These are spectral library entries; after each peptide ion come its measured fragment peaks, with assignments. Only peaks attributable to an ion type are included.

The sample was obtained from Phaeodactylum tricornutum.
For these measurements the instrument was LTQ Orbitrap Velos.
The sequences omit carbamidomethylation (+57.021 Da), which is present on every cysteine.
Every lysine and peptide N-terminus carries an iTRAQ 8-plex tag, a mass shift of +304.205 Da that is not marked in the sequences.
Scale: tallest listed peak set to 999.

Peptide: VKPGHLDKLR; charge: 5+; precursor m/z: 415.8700
110.071	369	immonium H
167.092	37	internal GH-CO
175.119	139	y1
195.088	59	internal GH
288.205	30	y2
292.141	72	internal PGH
360.753	153	y3(2+)
362.562	449	y6(3+)
376.279	45	a1
376.574	50	b5(3+)
381.569	89	y7(3+)
404.276	305	b1
413.920	595	y8(3+)
418.268	328	y4(2+)
418.790	969	b2(2+)
474.809	799	y5(2+)
495.828	340	b4(2+)
520.251	46	internal PGHLD
543.338	410	y6(2+)
558.019	161	y9(3+)
564.356	36	b5(2+)
571.849	773	y7(2+)
620.375	999	y8(2+)
720.496	40	y3
835.529	77	y4
948.611	75	y5
Certainty: firm

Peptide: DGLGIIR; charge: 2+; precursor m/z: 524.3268
112.087	85	immonium R-NH3
143.118	144	internal GL-CO
158.092	214	y1-NH3
171.111	44	internal GL
175.118	999	y1
228.135	58	internal GLG
271.176	236	y2-NH3
288.205	87	y2
305.211	59	tag ion
420.237	252	b1
441.282	59	y4-NH3
458.304	64	y4
477.255	196	b2
562.343	105	a3
590.343	117	b3
628.412	726	y6
647.360	492	b4
732.450	109	a5
760.434	59	b5
Certainty: firm

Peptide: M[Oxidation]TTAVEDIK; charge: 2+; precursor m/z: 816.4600
102.055	60	immonium E
305.215	62	tag ion
451.316	634	y1
564.400	283	y2
679.427	499	y3
808.470	999	y4
907.539	395	y5
Certainty: firm

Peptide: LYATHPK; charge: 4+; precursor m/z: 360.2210
110.071	435	immonium H
136.075	601	immonium Y
207.112	52	internal YA-CO
211.118	56	internal TH-CO
221.103	14	internal TH-H2O
235.105	33	internal YA
239.113	134	internal TH
274.687	152	y2(2+)
292.140	53	internal ATH-H2O
305.208	178	tag ion
310.150	101	internal ATH
340.865	17	y6(3+)
341.194	15	y6(3+) 13C
343.216	187	y3(2+)
390.297	44	a1
393.740	79	y4(2+)
418.292	268	b1
420.254	20	y5-H2O(2+)
429.258	277	y5(2+)
451.314	207	y1
473.214	72	internal YATH
474.212	18	internal YATH 13C
501.780	34	y6-H2O(2+)
510.791	271	y6(2+)
530.357	18	y2-H2O
548.367	999	y2
685.425	30	y3
786.479	19	y4
Certainty: firm

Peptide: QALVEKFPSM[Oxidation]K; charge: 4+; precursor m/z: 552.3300
102.055	145	immonium E
305.214	355	tag ion
359.722	91	y4-CH4SO(2+)
382.714	86	y4-H2O(2+)
391.721	579	y4(2+)
433.268	351	b1
451.314	662	y1
465.254	148	y5(2+)
504.304	813	b2
534.350	152	y2-CH4SO
598.349	300	y2
617.389	720	b3
621.375	74	y3-CH4SO
639.401	999	b6(2+)
661.415	181	internal VEK
681.401	160	y6(2+)
685.382	252	y3
709.413	79	internal EKF
712.936	570	b7(2+)
716.460	261	b4
718.436	361	y4-CH4SO
745.925	261	y7(2+)
763.461	125	y8-CH4SO(2+)
782.434	686	y4
795.458	259	y8(2+)
929.505	97	y5
Certainty: firm